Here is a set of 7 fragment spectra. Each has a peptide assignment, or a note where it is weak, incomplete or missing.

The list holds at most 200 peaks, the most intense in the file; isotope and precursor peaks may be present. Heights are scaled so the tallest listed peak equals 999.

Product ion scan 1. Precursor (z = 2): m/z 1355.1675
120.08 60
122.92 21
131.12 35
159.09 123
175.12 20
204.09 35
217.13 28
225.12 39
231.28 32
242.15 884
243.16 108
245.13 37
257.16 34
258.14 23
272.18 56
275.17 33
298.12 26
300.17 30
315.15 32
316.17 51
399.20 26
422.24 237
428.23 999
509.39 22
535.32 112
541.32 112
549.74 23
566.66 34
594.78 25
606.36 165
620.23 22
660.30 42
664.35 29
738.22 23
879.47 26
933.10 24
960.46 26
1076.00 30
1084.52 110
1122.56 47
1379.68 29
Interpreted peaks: 120.08 [imm. F], 159.09 [imm. W], 217.13 [internal PF-CO], 225.12 [b2-NH3], 242.15 [b2], 243.16 [b2 isotope], 245.13 [internal PF], 257.16 [y2-H2O], 258.14 [y2-NH3], 272.18 [internal WL-CO], 275.17 [y2], 300.17 [internal WL], 315.15 [internal QW], 316.17 [internal PFA], 422.24 [y3], 428.23 [b3], 535.32 [y4], 541.32 [b4], 606.36 [y5], 660.30 [internal PFATNE], 879.47 [y7], 1122.56 [y9], 1379.68 [y11]
Candidates, best first: {"IQWLPFATNEQEQNEC[Carbamidomethyl]IALFQK isolated at M+2": "80%", "IQWLPFATN[Deamidated]EQEQNEC[Carbamidomethyl]IALFQK isolated at M+1": "10%"}
Species: Trypanosoma brucei

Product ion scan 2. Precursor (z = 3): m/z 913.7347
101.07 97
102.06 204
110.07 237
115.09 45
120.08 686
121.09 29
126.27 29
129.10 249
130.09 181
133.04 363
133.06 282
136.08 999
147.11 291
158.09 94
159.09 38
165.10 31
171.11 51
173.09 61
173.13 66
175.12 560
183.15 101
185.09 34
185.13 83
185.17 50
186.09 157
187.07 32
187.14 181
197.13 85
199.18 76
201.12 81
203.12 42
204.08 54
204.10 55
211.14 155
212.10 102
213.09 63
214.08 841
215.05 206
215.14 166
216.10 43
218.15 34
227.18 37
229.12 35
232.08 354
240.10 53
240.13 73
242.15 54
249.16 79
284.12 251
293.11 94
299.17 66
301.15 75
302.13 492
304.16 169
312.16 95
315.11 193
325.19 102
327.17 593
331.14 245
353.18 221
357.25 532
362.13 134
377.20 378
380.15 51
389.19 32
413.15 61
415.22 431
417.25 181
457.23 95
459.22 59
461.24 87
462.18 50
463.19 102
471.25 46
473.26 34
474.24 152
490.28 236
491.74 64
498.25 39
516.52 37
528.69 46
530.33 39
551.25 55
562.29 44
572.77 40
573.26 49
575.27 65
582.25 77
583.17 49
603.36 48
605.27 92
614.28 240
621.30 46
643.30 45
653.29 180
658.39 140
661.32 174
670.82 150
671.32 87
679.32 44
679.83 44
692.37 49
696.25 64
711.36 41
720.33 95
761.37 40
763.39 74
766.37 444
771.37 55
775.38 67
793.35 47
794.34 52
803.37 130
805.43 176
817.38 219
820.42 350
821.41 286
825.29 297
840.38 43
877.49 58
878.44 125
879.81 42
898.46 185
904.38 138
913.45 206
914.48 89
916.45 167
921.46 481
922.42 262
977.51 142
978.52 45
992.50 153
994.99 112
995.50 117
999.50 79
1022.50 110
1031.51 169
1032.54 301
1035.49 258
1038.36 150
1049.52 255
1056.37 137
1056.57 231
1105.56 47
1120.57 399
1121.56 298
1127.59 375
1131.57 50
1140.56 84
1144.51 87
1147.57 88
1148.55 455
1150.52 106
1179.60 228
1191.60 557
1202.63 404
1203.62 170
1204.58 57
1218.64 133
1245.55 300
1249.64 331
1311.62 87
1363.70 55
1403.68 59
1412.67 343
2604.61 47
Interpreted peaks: 101.07 [imm. Q], 102.06 [imm. E], 133.04 [a1], 136.08 [imm. Y], 158.09 [y1-NH3], 175.12 [y1], 304.16 [y2], 417.25 [y3], 530.33 [y4], 583.17 [b4], 658.39 [y5], 696.25 [b5], 805.43 [y6], 825.29 [b6], 1022.50 [y18^2], 1038.36 [b9-H2O], 1056.37 [b9], 1056.57 [y9-CH4SO], 1120.57 [y9], 1191.60 [y10]
Candidates, best first: {"C[Carbamidomethyl]MQM[Dioxidation]LESGSYESIASDLM[Oxidation]QLIER": "25%", "C[Carbamidomethyl]M[Dioxidation]QMLESGSYESIASDLM[Oxidation]QLIER": "15%"}

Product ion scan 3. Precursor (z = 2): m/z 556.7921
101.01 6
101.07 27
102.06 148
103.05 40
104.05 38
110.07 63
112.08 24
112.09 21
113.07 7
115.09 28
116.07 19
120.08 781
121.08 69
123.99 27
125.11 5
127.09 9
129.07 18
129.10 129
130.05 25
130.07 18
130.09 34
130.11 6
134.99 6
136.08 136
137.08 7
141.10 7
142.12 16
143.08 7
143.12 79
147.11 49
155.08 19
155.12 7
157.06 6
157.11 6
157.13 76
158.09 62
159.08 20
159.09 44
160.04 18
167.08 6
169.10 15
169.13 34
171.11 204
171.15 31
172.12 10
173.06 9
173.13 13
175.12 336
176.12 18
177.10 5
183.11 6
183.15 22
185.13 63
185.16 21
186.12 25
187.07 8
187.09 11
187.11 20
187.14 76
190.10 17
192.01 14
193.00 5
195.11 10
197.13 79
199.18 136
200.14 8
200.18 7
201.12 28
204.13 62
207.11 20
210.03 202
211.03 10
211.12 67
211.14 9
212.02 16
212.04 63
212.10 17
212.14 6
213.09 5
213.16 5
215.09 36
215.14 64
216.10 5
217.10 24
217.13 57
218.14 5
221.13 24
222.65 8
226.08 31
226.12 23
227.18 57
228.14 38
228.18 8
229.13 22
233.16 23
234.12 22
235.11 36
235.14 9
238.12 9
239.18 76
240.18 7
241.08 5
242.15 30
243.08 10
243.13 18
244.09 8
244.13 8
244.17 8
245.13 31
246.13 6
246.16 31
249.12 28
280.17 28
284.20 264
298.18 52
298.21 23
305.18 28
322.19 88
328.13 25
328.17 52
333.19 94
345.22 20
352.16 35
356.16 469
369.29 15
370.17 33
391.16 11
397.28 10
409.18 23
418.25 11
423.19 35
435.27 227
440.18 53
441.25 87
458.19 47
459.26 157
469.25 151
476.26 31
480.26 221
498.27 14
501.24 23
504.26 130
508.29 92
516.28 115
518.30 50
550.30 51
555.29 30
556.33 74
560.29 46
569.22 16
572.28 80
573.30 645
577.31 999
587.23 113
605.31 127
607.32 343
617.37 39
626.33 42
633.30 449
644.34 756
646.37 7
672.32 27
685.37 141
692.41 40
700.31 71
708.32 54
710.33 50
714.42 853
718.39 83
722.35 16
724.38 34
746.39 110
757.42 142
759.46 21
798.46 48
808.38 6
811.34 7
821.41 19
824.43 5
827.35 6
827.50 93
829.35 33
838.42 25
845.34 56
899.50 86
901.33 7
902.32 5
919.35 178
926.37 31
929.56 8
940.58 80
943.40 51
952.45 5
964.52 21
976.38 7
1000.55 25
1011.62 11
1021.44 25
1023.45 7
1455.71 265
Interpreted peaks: 129.10 [y1-H2O], 130.09 [y1-NH3], 147.11 [y1], 186.12 [y2-H2O], 187.11 [y2-NH3], 204.13 [y2], 212.10 [internal GGP], 215.09 [a2], 216.10 [internal GTG], 242.15 [internal LAG], 243.08 [b2], 298.21 [internal LLA], 305.18 [y3], 328.17 [a3], 356.16 [b3], 397.28 [internal VLLA], 441.25 [a4], 459.26 [y5], 469.25 [b4], 498.27 [y6-H2O], 516.28 [y6], 573.30 [y7], 626.33 [y8-H2O], 644.34 [y8], 757.42 [y9]
Candidates, best first: {"C[Pyro-carbamidomethyl]VLLAGGPGTGK": "70%"}

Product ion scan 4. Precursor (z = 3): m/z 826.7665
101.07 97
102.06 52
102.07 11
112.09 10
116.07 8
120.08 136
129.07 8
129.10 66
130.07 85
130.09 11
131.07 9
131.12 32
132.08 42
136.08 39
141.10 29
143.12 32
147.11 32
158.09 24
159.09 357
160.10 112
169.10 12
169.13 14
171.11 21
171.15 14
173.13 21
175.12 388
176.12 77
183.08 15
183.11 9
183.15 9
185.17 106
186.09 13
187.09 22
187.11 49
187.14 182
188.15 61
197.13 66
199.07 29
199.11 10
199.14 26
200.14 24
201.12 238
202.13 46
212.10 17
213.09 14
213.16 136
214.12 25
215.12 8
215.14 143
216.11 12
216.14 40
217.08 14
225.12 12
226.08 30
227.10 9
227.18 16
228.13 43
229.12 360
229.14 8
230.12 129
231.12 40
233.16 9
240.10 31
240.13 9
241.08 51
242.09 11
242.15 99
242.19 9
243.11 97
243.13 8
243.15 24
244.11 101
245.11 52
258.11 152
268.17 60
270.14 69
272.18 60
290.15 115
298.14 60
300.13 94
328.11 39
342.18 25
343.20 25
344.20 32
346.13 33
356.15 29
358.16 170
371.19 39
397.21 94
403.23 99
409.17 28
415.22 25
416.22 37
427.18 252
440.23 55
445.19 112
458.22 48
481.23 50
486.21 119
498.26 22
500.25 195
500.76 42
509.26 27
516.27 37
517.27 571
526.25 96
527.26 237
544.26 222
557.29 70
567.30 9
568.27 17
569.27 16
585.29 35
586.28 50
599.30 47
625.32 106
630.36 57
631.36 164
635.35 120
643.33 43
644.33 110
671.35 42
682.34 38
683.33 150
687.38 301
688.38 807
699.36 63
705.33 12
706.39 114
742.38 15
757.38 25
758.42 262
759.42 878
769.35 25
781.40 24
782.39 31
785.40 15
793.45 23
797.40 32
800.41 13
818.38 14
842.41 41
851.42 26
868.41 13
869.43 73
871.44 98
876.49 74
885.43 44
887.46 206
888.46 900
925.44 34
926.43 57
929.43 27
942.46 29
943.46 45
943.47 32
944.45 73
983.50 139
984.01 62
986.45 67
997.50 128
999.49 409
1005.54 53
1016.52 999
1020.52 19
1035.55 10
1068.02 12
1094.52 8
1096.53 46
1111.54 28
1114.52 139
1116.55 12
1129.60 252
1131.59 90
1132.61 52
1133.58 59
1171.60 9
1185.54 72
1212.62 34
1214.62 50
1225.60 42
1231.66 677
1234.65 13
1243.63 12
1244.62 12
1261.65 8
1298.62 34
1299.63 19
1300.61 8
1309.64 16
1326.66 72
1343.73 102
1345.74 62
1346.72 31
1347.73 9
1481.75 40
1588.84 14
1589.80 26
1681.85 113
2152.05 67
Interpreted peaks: 101.07 [imm. Q], 102.06 [imm. E], 102.07 [imm. Q isotope], 112.09 [imm. R-NH3], 158.09 [y1-NH3], 159.09 [imm. W], 160.10 [imm. W isotope], 175.12 [y1], 176.12 [y1 isotope], 185.17 [a2], 213.16 [b2], 705.33 [y5], 797.40 [y14-NH3^2], 842.41 [y6], 929.43 [y7], 984.01 [y18^2], 986.45 [y8], 1068.02 [y19-H2O^2], 1114.52 [y9], 1133.58 [y20^2], 1185.54 [y10], 1298.62 [y11], 1299.63 [y11 isotope], 1681.85 [y15]
Candidates, best first: {"LVLWGN[Deamidated]LAQALLAQGSHQEC[Carbamidomethyl]IR": "55%"}

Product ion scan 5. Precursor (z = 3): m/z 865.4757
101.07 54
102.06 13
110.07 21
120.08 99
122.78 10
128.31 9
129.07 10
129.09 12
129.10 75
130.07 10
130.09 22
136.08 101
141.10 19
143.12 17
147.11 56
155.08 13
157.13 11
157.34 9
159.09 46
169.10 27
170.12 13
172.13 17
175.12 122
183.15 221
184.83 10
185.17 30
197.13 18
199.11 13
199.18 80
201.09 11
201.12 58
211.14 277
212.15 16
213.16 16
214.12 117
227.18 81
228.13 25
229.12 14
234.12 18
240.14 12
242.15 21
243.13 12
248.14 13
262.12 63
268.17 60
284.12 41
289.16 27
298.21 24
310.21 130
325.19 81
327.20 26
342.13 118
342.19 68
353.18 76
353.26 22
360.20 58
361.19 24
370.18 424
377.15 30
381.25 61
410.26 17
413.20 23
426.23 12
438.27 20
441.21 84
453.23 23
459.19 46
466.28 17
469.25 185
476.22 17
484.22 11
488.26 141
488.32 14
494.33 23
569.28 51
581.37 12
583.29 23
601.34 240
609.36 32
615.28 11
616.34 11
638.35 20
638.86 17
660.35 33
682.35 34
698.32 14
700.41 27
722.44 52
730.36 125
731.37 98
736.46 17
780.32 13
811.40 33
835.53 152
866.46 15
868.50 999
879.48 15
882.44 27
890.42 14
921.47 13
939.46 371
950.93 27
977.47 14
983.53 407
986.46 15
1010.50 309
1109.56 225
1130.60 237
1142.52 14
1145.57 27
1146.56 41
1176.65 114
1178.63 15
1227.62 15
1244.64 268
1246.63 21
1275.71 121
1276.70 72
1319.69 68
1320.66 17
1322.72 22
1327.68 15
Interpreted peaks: 101.07 [imm. Q], 102.06 [imm. E], 129.10 [y1-H2O], 130.09 [y1-NH3], 136.08 [imm. Y], 147.11 [y1], 199.18 [a2], 227.18 [b2], 228.13 [internal VAG], 268.17 [internal IGP], 310.21 [internal VPI], 342.13 [internal PED], 353.26 [a4], 381.25 [b4], 438.27 [internal PIVAG], 441.21 [y3], 494.33 [b5], 569.28 [y4], 660.35 [y12^2], 682.35 [y5], 736.46 [b7], 811.40 [y6], 835.53 [b8], 882.44 [y7], 921.47 [y8-H2O], 939.46 [y8], 1010.50 [y9], 1109.56 [y10], 1176.65 [b11], 1275.71 [b12], 1319.69 [y12]
Candidates, best first: {"LIGPLIEVPEDVPIVAGAEIQYMK": "75%"}

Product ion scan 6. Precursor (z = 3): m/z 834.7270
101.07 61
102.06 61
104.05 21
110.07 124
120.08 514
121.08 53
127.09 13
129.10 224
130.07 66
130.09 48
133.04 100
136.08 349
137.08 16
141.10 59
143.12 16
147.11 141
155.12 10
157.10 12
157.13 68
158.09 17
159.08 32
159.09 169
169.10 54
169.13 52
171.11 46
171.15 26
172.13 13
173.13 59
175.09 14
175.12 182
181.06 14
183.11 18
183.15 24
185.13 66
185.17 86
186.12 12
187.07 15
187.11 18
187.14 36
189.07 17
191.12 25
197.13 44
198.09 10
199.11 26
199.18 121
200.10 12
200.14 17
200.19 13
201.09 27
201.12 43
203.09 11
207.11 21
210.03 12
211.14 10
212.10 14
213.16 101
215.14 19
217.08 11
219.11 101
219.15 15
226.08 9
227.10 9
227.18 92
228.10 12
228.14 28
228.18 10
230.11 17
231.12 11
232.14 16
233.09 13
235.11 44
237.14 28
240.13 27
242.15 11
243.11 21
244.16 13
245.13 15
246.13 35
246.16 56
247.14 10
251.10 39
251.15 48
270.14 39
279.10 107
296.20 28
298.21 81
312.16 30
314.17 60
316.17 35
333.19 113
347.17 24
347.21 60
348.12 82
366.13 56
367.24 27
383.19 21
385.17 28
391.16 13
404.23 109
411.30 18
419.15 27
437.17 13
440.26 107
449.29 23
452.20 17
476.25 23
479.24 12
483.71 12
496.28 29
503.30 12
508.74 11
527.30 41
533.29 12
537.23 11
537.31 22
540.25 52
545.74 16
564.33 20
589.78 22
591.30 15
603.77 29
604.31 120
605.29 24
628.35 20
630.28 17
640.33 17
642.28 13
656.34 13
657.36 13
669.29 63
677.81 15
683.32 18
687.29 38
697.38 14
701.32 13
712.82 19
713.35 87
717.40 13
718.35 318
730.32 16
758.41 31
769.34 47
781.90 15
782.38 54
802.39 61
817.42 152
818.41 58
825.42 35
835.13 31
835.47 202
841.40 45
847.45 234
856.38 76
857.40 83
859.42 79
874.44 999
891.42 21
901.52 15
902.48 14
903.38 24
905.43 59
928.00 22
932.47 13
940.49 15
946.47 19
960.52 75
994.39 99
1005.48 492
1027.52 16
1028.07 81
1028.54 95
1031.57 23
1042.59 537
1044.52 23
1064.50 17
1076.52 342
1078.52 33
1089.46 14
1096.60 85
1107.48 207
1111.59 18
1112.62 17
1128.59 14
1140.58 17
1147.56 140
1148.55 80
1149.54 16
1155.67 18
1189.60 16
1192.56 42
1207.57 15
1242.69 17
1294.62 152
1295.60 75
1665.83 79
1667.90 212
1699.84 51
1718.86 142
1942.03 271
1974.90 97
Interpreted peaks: 101.07 [imm. Q], 102.06 [a1], 104.05 [imm. M], 120.08 [imm. F], 121.08 [imm. F isotope], 133.04 [imm. C(cam)], 158.09 [y1-NH3], 159.08 [a2], 175.12 [y1], 187.07 [b2], 230.11 [y4-NH3^2], 246.16 [y2], 347.21 [y3], 476.25 [y4], 603.77 [b10^2], 604.31 [y5], 669.29 [b6-H2O], 687.29 [b6], 701.32 [y6-NH3], 718.35 [y6], 817.42 [y7], 874.44 [y8], 994.39 [b8], 1005.48 [y9], 1076.52 [y10], 1089.46 [b9-H2O], 1107.48 [b9], 1147.56 [y11], 1294.62 [y12]
Candidates, best first: {"EGKQEDFC[Carbamidomethyl]IVFAAMGVNQETAR isolated at M+2": "99%"}
Calculated mass: 2499.1522 Da
Matched intensity: 35%
Species: Trypanosoma brucei
Order taken from the database: E1-G2, K3-D6, F7-C8

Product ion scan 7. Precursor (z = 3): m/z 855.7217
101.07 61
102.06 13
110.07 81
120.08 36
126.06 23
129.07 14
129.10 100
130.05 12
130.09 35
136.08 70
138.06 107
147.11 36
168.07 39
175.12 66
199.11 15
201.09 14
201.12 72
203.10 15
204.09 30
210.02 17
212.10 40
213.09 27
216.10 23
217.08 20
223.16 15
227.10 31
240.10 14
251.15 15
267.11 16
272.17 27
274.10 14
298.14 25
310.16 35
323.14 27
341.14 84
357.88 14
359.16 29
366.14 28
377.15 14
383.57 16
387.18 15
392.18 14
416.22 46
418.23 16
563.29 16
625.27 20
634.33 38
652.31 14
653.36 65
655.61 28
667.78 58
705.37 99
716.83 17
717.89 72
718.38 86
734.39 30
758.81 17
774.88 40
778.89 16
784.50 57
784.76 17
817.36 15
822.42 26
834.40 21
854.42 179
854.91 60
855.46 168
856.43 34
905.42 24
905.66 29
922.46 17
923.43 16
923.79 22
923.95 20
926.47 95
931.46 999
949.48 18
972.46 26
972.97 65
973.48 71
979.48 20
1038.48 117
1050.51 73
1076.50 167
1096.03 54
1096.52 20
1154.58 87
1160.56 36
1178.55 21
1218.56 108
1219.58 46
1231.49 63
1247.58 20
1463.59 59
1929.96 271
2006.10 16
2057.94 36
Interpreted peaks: 101.07 [imm. Q], 102.06 [imm. E], 120.08 [imm. F], 175.12 [y1], 216.10 [b2], 298.14 [internal PEA], 416.22 [y4], 563.29 [y5], 634.33 [y6], 667.78 [b12^2], 705.37 [y7], 716.83 [y14^2], 758.81 [b14-H2O^2], 817.36 [b15^2], 834.40 [y8], 931.46 [y9], 1463.59 [b13]
Candidates, best first: {"TNTEGRSEQESDEAVPEAAFPGSR isolated at M+1": "90%"}
Calculated mass: 2563.1423 Da
Matched intensity: 31%
Species: Trypanosoma brucei
Order taken from the database: T1-N2, T3-E10, S11-D12, A14-V15, P21-S23

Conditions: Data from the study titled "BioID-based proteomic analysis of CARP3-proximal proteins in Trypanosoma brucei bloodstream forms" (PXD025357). Source species: Trypanosoma brucei. Digest: trypsin. The spectra were recorded on Q Exactive. The peak lists were processed by MaxQuant, which moves fragments of known charge to their 1+ m/z.